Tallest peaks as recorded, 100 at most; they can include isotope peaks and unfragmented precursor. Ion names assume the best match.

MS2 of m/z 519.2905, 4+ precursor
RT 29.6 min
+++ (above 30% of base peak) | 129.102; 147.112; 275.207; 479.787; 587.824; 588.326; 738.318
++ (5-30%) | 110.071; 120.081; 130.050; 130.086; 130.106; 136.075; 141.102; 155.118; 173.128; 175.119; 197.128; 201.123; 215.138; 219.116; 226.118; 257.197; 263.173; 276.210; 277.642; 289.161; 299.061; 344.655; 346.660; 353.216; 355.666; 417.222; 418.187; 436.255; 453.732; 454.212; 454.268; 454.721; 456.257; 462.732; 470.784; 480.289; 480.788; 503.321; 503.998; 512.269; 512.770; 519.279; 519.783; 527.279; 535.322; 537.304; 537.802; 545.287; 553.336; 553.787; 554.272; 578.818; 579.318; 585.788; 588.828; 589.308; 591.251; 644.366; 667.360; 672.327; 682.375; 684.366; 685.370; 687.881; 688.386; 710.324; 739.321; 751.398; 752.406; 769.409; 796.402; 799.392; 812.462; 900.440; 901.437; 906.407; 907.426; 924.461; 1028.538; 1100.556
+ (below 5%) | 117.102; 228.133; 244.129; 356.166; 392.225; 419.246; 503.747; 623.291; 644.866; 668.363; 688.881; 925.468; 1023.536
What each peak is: [(147.112, "y(1) +K"), (275.207, "y(2) +K"), (503.321, "y(4) +ID"), (479.787, "y(8)++"), (537.304, "y(9)++ +D"), (587.824, "y(10)++ +T"), (644.366, "y(11)++ +I"), (687.881, "y(12)++ +S"), (129.102, "y(1)-H2O"), (130.086, "y(1)-NH3"), (257.197, "y(2)-H2O"), (470.784, "y(8)-H2O++"), (578.818, "y(10)-H2O++"), (353.216, "b(3)-H2O"), (454.268, "b(4)-H2O"), (553.336, "b(5)-H2O"), (682.375, "b(6)-H2O"), (769.409, "b(7)-H2O"), (215.138, "a(2)"), (456.257, "internal DIRA"), (130.106, "y(1)-H2O iso1"), (276.210, "y(2) iso1"), (480.289, "y(8)++ iso1"), (480.788, "y(8)++ iso2"), (537.802, "y(9)++ iso1"), (579.318, "y(10)-H2O++ iso1"), (588.326, "y(10)++ iso1"), (588.828, "y(10)++ iso2"), (644.866, "y(11)++ iso1"), (688.386, "y(12)++ iso1"), (688.881, "y(12)++ iso2")]
Plausible peptides:
#1 EIKTVESITDIRADIDKK | 90%
Molecular formula: C89H156N24O32; Error: +0.6 ppm; Matched intensity: 44%; Organism: Homo sapiens; Measured neutral mass: 2073.133 Da; Order taken from the database: E1-E6, I11-D14, I15-D16
Apparently also in the isolation window: DGFRDFPAM(ox)VQELHQGGR (4+, m/z 519.75): y(1) 175.119, y(3) 289.161, y(4) 417.222, b(5) 591.251, y(6) 667.360, b(6) 738.318, y(7) 796.402, b(8) 906.407, y(8) 924.461, y(9) 1023.536

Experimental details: Sampled organism(s): Homo sapiens. The sample: material: urine; clinical group: healthy; extract: protein fraction (ultrafiltration retentate, digested); fraction: fraction 7-9; method: LC-MS/MS, Q Exactive. Dissociation method: HCD.